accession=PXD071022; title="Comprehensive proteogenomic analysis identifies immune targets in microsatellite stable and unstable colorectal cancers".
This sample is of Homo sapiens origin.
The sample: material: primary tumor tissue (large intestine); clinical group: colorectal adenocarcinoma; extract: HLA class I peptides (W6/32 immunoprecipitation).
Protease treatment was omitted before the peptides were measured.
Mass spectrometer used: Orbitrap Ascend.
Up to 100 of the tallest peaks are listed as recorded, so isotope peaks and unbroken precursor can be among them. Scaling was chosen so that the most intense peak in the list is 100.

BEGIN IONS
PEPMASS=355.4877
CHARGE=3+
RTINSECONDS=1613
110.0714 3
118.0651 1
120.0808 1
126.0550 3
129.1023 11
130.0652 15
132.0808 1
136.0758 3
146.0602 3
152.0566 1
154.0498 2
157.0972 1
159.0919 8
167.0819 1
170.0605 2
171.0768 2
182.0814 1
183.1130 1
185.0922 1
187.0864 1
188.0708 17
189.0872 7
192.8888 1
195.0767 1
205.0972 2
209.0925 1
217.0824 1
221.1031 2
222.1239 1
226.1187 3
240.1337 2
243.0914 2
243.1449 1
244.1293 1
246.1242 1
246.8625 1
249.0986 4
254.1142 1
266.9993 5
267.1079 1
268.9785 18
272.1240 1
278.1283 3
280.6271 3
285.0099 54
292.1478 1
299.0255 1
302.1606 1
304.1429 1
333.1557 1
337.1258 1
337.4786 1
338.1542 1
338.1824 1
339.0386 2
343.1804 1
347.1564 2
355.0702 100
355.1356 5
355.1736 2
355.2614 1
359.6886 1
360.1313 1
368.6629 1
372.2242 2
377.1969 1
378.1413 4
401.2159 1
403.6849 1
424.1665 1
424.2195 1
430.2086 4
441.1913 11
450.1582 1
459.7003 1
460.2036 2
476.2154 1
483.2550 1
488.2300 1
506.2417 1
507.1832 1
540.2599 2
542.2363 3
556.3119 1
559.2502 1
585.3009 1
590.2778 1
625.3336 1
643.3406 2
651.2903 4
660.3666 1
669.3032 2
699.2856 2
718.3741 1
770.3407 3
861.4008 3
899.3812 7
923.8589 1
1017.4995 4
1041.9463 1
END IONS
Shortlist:
  EEHEVCRY	0.90
Molecular formula: C44H65N13O16S
Precursor mass error: +1.9 ppm
Bond coverage: 6 of 7
From protein: Antigen peptide transporter 2 (TAP2, Q03519)
Residues: 348-355
Protein's organism: Homo sapiens
Measured neutral mass: 1063.441 Da
Labelled peaks: 110.07 H immonium | 136.08 Y immonium | 182.08 y1 | 338.18 y2 | 378.14 b3-H2O | 403.68 y6(2+) | 424.17 y3-NH3 | 441.19 y3 | 507.18 b4-H2O | 540.26 y4 | 651.29 y5-H2O | 669.30 y5